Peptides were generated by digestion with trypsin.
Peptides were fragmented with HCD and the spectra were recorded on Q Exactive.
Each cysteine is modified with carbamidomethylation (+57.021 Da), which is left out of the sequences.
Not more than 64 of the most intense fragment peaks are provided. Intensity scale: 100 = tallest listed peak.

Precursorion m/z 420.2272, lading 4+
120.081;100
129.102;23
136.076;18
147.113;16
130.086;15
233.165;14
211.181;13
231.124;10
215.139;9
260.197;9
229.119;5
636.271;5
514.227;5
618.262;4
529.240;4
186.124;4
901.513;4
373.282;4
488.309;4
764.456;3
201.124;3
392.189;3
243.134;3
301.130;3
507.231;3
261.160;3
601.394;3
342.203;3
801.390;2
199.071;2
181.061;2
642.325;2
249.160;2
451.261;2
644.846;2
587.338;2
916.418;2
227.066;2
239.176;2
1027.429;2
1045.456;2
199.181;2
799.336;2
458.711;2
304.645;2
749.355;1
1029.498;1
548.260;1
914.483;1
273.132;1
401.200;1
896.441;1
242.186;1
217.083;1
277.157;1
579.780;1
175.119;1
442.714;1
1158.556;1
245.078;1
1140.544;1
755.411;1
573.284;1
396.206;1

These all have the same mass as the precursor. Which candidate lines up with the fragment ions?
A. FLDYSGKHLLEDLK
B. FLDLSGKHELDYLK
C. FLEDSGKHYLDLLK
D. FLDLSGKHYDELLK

The answer is C, FLEDSGKHYLDLLK.

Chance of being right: 0.99
Ions assigned: Imm-F = 120.081 | y1-H2O = 129.102 | Imm-Y = 136.076 | y1 = 147.113 | y1-NH3 = 130.086 | a2 = 233.165 | int. LE-CO = 215.139 | y2 = 260.197 | int. LD = 229.119 | int. HYLD = 529.240 | int. GK = 186.124 | y7 = 901.513 | y3 = 373.282 | y4 = 488.309 | y6 = 764.456 | int. LD-CO = 201.124 | int. LE = 243.134 | int. HY = 301.130 | b2 = 261.160 | y5 = 601.394 | int. LDL = 342.203 | int. YL-CO = 249.160 | y7 2+ = 451.261 | y11 2+ = 644.846 | y10 2+ = 587.338 | int. ED-H2O = 227.066 | int. HY-CO = 273.132 | y2-H2O = 242.186 | int. ED-CO = 217.083 | int. YL = 277.157 | int. ED = 245.078